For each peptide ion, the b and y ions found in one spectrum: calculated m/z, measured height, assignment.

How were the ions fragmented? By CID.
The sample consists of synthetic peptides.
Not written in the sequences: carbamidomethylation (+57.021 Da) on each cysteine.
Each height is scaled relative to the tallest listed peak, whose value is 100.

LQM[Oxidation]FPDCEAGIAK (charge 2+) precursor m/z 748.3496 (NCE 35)
218.150:2.0 "y2+"
242.150:11.0 "b2+"
388.255:4.0 "y4+"
389.185:15.0 "b3+"
459.293:5.0 "y5+"
480.726:2.0 "y9++"
536.254:20.0 "b4+"
588.335:2.0 "y6+"
627.778:32.0 "y11++"
633.307:1.0 "b5+"
691.808:8.0 "y12++"
863.393:4.0 "y8+"
960.445:100.0 "y9+"
1037.407:3.0 "b8+"
1107.514:45.0 "y10+"
1108.444:14.0 "b9+"
1165.465:2.0 "b10+"
1254.549:41.0 "y11+"
1278.549:14.0 "b11+"
1349.586:5.0 "b12+"

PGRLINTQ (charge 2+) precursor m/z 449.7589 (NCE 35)
147.076:44.4 "y1+"
212.637:4.4 "b4++"
248.124:51.1 "y2+"
311.183:13.3 "b3+"
326.200:8.9 "b6++"
362.167:28.9 "y3+"
376.724:26.7 "b7++"
401.233:2.2 "y7++"
424.267:20.0 "b4+"
475.251:2.2 "y4+"
537.351:100.0 "b5+"
588.335:4.4 "y5+"
651.394:82.2 "b6+"
744.436:4.4 "y6+"
752.441:75.5 "b7+"
801.458:8.9 "y7+"

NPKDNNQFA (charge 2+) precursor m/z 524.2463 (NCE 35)
212.103:2.0 "b2+"
237.123:23.0 "y2+"
340.198:1.0 "b3+"
365.182:2.0 "y3+"
406.188:18.0 "b7++"
455.225:2.0 "b4+"
467.225:16.0 "y8++"
479.225:8.0 "y4+"
479.723:100.0 "b8++"
569.268:2.0 "b5+"
683.311:5.0 "b6+"
708.295:1.0 "y6+"
811.369:41.0 "b7+"
836.390:3.0 "y7+"

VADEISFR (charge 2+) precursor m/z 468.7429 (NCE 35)
171.113:21.0 "b2+"
175.119:2.0 "y1+"
286.140:9.0 "b3+"
322.187:9.0 "y2+"
383.690:5.0 "y6++"
409.219:52.0 "y3+"
415.182:17.0 "b4+"
419.209:2.0 "y7++"
522.303:30.0 "y4+"
528.266:22.0 "b5+"
615.298:3.0 "b6+"
651.346:14.0 "y5+"
762.367:2.0 "b7+"
766.373:100.0 "y6+"
837.410:12.0 "y7+"

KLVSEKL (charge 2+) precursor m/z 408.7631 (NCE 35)
132.102:12.0 "y1+"
242.186:15.0 "b2+"
260.197:23.0 "y2+"
341.255:22.0 "b3+"
343.216:15.0 "b6++"
344.716:10.0 "y6++"
389.239:7.0 "y3+"
428.287:2.0 "b4+"
476.271:32.0 "y4+"
557.329:41.0 "b5+"
575.340:83.0 "y5+"
685.424:42.0 "b6+"
688.424:100.0 "y6+"

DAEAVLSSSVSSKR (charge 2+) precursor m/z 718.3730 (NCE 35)
303.214:2.0 "y2+"
316.114:10.0 "b3+"
387.151:28.0 "b4+"
390.246:8.0 "y3+"
419.225:2.0 "y8++"
475.767:6.0 "y9++"
477.278:14.0 "y4+"
486.219:21.0 "b5+"
525.301:7.0 "y10++"
560.820:22.0 "y11++"
576.346:12.0 "y5+"
599.304:10.0 "b6+"
625.341:14.0 "y12++"
631.317:2.0 "b13++"
660.859:23.0 "y13++"
663.378:20.0 "y6+"
686.336:22.0 "b7+"
750.410:38.0 "y7+"
773.368:2.0 "b8+"
837.442:94.0 "y8+"
860.400:1.0 "b9+"
950.527:100.0 "y9+"
959.468:1.0 "b10+"
1046.500:2.0 "b11+"
1049.595:23.0 "y10+"
1120.632:8.0 "y11+"